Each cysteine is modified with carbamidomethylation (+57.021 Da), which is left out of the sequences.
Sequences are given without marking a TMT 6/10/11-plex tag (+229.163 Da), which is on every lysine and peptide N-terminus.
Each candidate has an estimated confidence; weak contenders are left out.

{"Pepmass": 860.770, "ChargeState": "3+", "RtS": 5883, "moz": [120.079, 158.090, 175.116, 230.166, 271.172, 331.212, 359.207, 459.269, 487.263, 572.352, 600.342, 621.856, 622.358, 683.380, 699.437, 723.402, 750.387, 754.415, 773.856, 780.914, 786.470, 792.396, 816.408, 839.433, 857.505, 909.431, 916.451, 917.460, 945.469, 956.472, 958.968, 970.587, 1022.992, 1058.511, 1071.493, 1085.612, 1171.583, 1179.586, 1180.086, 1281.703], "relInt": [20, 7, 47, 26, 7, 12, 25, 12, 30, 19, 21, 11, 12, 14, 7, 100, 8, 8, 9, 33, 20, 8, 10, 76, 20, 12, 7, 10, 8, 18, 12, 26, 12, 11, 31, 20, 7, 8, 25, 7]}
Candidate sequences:
1. EQLM(+15.99)ASDDFGRDLASVQALLR - 99%
Formula: C107[13C]4H183N30[15N]O37S | Matched intensity: 79% | Bonds covered: 12 of 20 | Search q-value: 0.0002 | Species: Mus musculus | Measured neutral mass: 2579.288 Da
Peaks accounted for:
175.116	y1+
699.437	y6+
786.470	y7+
857.505	y8+
970.587	y9+
1085.612	y10+
723.402	y13++
780.914	y14++
917.460	y17++
359.207	b1+
487.263	b2+
600.342	b3+
158.090	y1-NH3+
271.172	y2-NH3+
1281.703	y12-NH3+
683.380	b4-CH4SO+
754.415	b5-CH4SO+
956.472	b7-CH4SO+
1071.493	b8-CH4SO+
331.212	a1+
459.269	a2+
572.352	a3+
839.433	precursor-CH4SO+++
120.079	imm F
230.166	cleaved tag

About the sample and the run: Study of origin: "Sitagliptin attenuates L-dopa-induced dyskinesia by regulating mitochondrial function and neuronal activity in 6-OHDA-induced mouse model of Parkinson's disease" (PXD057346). The biological source of the sample is Mus musculus. Striatal proteins digested on S-Trap with trypsin/LysC, TMT 11-plex labelled, pooled, high-pH reversed-phase fractionated into 24 fractions; nanoLC on C18 with Orbitrap Exploris 240 plus FAIMS Pro (CV -45/-60), HCD MS/MS. Sample details: run type: fraction series; material: striatum; mixed conditions: vehicle + L-dopa and sitagliptin + L-dopa; fraction: fraction 03. Digestion protease: trypsin. Data were collected with HCD fragmentation on Orbitrap Exploris 240.